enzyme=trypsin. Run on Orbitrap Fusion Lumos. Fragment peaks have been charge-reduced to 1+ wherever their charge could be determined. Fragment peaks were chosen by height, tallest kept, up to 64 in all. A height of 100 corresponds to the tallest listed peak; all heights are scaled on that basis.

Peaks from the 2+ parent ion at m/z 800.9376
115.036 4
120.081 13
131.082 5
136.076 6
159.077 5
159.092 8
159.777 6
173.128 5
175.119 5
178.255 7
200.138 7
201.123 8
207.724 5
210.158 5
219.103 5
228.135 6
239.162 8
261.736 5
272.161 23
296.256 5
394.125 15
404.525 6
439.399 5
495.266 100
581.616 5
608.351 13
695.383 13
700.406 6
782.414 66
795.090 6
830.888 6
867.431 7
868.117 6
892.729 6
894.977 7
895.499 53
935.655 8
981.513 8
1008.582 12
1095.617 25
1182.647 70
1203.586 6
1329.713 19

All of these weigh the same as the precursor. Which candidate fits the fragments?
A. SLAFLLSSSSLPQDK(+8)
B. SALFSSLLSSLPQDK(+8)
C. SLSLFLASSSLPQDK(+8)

B, peptide SALFSSLLSSLPQDK(+8).

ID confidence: very strong, 99%
Peak labels: y4 at 495.266, y5 +L at 608.351, y6 +S at 695.383, y7 +S at 782.414, y8 +L at 895.499, y9 +L at 1008.582, y10 +S at 1095.617, y11 +S at 1182.647, y12 +F at 1329.713, b2 +SA at 159.077, b3 +L at 272.161, a2 at 131.082, int SL-CO at 173.128, int SL at 201.123, imm. F at 120.081